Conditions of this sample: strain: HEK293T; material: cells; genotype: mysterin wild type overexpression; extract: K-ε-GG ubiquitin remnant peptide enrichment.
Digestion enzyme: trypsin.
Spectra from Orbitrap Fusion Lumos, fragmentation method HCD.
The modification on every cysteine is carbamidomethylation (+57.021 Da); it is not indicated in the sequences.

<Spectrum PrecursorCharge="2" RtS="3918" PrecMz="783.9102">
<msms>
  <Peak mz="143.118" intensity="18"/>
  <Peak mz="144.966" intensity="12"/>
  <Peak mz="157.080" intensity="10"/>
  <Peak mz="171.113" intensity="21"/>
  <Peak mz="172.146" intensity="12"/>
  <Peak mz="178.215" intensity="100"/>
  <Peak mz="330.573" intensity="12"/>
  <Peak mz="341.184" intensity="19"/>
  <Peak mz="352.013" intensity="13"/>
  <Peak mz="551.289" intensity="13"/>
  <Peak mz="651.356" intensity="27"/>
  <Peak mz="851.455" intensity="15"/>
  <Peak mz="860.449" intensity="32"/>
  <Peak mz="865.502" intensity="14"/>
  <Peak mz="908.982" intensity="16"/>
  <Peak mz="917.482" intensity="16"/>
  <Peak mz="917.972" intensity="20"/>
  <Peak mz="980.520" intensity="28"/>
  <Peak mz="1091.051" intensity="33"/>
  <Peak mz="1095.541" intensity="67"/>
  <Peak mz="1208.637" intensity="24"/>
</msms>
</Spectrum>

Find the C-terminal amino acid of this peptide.
The residue is arginine (R).

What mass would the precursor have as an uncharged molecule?
That works out to 1565.806 Da: (m/z − 1.00728) × 2.

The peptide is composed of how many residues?
It has 13 residues.

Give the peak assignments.
651.356 [y4+]; 865.502 [y6+]; 980.520 [y7+]; 1095.541 [y8+]; 1208.637 [y9+]; 171.113 [b2+]; 341.184 [b4-H2O+]; 143.118 [a2+]

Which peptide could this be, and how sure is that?
IGSTIDDTISK(+114.04)FR
Certainty: 99%
Other contenders: none in contention

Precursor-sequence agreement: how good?
Since the calculated m/z is 783.9097, the error works out to +0.6 ppm.

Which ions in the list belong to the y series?
y4, y6, y7, y8 and y9.

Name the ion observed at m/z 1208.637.
The ion y9+ gives the peak at m/z 1208.637; it corresponds to the last 9 residues (IDDTISKFR), charge 1+.